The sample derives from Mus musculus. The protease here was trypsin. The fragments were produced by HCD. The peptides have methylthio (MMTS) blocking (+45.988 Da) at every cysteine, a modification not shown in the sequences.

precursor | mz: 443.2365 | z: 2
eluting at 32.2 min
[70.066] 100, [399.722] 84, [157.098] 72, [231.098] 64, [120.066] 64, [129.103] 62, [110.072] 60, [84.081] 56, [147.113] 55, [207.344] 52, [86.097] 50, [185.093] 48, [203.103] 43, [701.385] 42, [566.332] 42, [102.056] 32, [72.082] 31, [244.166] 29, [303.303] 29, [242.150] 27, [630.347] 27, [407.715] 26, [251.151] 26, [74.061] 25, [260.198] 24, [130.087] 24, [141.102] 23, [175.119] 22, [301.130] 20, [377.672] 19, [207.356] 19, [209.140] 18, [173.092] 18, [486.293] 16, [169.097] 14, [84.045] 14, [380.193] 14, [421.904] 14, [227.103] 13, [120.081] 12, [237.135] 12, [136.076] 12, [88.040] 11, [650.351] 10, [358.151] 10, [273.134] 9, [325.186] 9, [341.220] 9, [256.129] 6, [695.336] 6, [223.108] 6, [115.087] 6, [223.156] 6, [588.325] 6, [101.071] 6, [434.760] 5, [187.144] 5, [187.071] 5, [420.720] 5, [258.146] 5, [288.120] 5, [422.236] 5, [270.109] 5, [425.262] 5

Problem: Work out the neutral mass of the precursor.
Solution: With 1.00728 as the proton mass, (m/z − 1.00728) × 2 = 884.458 Da.

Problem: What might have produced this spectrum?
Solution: SPAGSPELK [99%]

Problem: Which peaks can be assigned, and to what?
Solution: P immonium 70.07, E-H2O immonium 84.05, K-NH3 immonium 84.08, L/I immonium 86.10, E immonium 102.06, y(1)-H2O 129.10, y(1)-NH3 130.09, y(1) 147.11, a(2) 157.10, b(2) 185.09, b(3) 256.13, y(2) 260.20, y(8)++ 399.72, y(4) 486.29, y(6) 630.35, y(7) 701.39